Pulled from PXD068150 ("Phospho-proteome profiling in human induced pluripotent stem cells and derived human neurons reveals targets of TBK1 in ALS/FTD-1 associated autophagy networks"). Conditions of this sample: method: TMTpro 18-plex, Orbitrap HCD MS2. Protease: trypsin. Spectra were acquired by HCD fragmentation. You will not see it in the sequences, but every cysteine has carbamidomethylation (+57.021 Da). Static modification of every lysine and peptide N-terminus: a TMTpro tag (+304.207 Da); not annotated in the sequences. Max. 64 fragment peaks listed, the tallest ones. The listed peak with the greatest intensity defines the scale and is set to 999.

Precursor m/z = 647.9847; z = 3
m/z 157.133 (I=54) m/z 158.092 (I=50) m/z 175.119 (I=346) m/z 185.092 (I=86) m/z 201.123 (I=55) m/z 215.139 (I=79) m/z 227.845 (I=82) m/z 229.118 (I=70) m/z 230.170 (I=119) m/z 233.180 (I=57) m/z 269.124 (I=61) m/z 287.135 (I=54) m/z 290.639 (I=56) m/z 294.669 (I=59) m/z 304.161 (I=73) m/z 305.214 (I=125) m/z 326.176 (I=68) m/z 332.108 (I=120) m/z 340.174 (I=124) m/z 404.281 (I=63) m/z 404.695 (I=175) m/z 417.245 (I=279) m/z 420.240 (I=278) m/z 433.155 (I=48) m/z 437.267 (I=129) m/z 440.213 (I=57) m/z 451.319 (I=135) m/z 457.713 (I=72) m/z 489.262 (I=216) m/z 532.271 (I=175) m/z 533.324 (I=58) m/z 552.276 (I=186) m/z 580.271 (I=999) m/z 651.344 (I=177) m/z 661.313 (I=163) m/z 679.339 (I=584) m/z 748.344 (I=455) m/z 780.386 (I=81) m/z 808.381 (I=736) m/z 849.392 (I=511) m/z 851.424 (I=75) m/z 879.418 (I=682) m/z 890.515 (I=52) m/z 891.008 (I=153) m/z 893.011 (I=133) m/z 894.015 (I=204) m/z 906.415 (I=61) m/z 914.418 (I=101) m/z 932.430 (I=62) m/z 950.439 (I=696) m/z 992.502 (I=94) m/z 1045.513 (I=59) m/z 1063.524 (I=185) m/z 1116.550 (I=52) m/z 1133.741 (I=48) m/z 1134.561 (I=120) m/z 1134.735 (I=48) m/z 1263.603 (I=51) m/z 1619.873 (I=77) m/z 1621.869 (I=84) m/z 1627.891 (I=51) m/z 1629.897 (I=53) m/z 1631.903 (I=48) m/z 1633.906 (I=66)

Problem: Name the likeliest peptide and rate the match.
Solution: {"DCVEALTTSEDIER": "99%"}

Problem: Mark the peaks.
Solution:
175.12  y1
304.16  y2
417.25  y3
532.27  y4
661.31  y5
748.34  y6
849.39  y7
950.44  y8
1063.52  y9
1134.56  y10
1263.60  y11
420.24  b1
580.27  b2
679.34  b3
808.38  b4
879.42  b5
992.50  b6
158.09  y1-NH3
287.14  y2-NH3
932.43  y8-H2O
1045.51  y9-H2O
1116.55  y10-H2O
552.28  a2
651.34  a3
780.39  a4
851.42  a5
201.12  internal VE-CO
215.14  internal LT
229.12  internal VE
332.11  internal SED
433.16  internal TSED
305.21  intact tag

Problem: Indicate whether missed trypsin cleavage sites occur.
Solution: There are none.